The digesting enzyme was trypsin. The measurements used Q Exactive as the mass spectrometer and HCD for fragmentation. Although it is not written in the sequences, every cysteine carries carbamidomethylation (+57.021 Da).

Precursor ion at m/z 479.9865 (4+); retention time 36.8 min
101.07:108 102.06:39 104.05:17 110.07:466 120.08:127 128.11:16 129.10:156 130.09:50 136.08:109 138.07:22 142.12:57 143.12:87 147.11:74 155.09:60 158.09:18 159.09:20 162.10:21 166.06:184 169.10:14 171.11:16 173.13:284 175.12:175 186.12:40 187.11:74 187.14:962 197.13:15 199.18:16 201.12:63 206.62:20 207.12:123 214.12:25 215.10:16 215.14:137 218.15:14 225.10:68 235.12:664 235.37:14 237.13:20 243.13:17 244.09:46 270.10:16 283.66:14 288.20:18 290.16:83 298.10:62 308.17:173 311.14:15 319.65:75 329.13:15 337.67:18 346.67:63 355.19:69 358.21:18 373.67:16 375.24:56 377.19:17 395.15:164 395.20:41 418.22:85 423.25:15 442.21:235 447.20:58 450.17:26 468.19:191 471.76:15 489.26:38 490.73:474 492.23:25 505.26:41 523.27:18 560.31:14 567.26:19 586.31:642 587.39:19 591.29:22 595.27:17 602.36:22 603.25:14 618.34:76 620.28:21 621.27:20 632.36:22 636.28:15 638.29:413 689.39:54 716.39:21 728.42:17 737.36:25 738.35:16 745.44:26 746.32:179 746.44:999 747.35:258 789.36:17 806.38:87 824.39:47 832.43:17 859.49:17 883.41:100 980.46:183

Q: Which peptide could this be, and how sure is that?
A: AVHSQDVSIPHCPAGWR
ID confidence: very strong

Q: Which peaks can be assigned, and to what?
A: 175.12: y1+ | 418.22: y3+ | 489.26: y4+ | 586.31: y5+ | 373.67: y6++ | 883.41: y7+ | 442.21: y7++ | 980.46: y8+ | 490.73: y8++ | 171.11: b2+ | 308.17: b3+ | 395.20: b4+ | 523.27: b5+ | 638.29: b6+ | 319.65: b6++ | 737.36: b7+ | 824.39: b8+ | 158.09: y1-NH3+ | 290.16: b3-H2O+ | 377.19: b4-H2O+ | 505.26: b5-H2O+ | 620.28: b6-H2O+ | 621.27: b6-NH3+ | 311.14: b6-NH3++ | 806.38: b8-H2O+ | 143.12: a2+ | 329.13: internal CPA | 395.15: internal PHC | 468.19: internal HSQD | 101.07: imm(Q) | 110.07: imm(H) | 159.09: imm(W)

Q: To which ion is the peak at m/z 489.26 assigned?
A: What appears at m/z 489.26 is y4+, namely the last 4 residues (AGWR), charge 1+.

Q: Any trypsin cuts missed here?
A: No site was missed.

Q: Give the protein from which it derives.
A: Collagen alpha-2(IV) chain (COL4A2, P08572), residues 1601 to 1617.